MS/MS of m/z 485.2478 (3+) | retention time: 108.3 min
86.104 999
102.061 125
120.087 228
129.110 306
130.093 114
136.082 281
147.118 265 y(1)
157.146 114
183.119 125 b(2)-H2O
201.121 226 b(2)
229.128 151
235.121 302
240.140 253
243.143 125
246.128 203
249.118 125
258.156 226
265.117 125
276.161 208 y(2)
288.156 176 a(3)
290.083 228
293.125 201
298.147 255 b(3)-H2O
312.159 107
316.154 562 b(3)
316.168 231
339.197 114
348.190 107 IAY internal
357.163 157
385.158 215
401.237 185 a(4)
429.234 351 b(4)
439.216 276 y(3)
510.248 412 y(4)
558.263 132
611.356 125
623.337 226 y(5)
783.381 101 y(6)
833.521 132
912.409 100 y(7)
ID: ISDLIEC[Carbamidomethyl]IAYEK, probability 99%
PTMs: carbamidomethylation on C7
Elemental formula: C64H104N14O22S
Calculated monoisotopic mass: 1452.7170 Da
Explained intensity: 40%
Order not shown by the fragments: I1-S2

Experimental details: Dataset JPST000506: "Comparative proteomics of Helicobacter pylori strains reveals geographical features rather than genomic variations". Sample conditions: organism: Helicobacter pylori. Cleaved with trypsin.